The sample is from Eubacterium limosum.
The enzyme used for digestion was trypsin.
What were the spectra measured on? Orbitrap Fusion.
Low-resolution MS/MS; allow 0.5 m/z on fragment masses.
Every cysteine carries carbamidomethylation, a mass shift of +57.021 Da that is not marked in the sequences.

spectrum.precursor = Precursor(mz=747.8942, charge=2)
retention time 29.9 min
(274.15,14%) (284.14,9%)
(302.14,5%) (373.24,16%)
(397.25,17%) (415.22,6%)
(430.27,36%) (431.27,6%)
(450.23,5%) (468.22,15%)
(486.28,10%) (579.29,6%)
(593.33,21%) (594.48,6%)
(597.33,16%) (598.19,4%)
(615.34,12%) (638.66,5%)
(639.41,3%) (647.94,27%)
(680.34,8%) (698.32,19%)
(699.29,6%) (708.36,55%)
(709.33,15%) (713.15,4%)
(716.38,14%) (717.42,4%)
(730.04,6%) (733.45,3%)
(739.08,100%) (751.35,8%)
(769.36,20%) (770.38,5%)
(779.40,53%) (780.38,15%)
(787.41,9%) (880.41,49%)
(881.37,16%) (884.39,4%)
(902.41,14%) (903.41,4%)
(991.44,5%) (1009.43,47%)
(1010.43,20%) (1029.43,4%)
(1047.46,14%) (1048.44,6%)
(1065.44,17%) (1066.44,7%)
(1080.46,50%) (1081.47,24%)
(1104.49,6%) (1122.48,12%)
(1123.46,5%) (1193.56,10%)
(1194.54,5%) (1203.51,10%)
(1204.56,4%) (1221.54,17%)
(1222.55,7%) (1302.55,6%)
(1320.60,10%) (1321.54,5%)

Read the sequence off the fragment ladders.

The precursor ion at m/z 747.8942 carries charge 2+, so its neutral mass is 1493.774 Da.

Take water plus a proton (19.018) as the start and read the y series from the C-terminus:
y? 373.24: +354.22 = a gap (residues unknown)
y? 430.27: +57.03 = G
y? 593.33: +163.06 = Y
y? 708.36: +115.03 = D
y? 779.40: +71.04 = A
y? 880.41: +101.01 = T
y? 1009.43: +129.02 = E
y? 1080.46: +71.03 = A
y? 1193.56: +113.10 = L/I
From the last y ion to the intact peptide (MH+): 301.22 = perhaps D + W (order unknown)

The b ions, taken from the N-terminus, build up from a proton (1.007):
b? 302.14: +301.13 = perhaps D + W (order unknown)
b? 415.22: +113.08 = L/I
b? 486.28: +71.06 = A
b? 615.34: +129.06 = E
b? 716.38: +101.04 = T
b? 787.41: +71.03 = A
b? 902.41: +115.00 = D
b? 1065.44: +163.03 = Y
b? 1122.48: +57.04 = G
b? 1221.54: +99.06 = V
b? 1320.60: +99.06 = V
Step from the last b ion to MH+ less water: 156.17 = R

Result: [gap 301.13]LAETADYGVVR, incomplete where a mass is shown. L stands for leucine or isoleucine, which have the same mass.

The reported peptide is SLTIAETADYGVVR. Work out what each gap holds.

301.13 = SLT (calculated 301.164)
The peptide's calculated mass is 1493.773 Da.

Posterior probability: 99%
Explained peaks: 274.15: y2 or a3, 284.14: b3-H2O, 302.14: b3, 373.24: y3, 397.25: b4-H2O, 415.22: b4, 430.27: y4, 431.27: y4 M+1, 468.22: b5-H2O, 486.28: b5, 593.33: y5, 594.48: y5 M+1, 597.33: b6-H2O, 598.19: b6-H2O M+1, 615.34: b6, 647.94: y12++, 698.32: b7-H2O, 699.29: b7-H2O M+1, 708.36: y6, 709.33: y6 M+1, 716.38: b7, 717.42: b7 M+1, 739.08: precursor-H2O++, 769.36: b8-H2O, 779.40: y7, 780.38: y7 M+1, 787.41: b8, 880.41: y8, 881.37: y8 M+1, 884.39: b9-H2O, 902.41: b9, 903.41: b9 M+1, 991.44: y9-H2O, 1009.43: y9, 1010.43: y9 M+1, 1047.46: b10-H2O, 1048.44: b10-H2O M+1, 1065.44: b10, 1066.44: b10 M+1, 1080.46: y10, 1081.47: y10 M+1, 1104.49: b11-H2O, 1122.48: b11, 1123.46: b11 M+1, 1193.56: y11, 1194.54: y11 M+1, 1203.51: b12-H2O, 1221.54: b12, 1222.55: b12 M+1, 1302.55: b13-H2O, 1320.60: b13, 1321.54: b13 M+1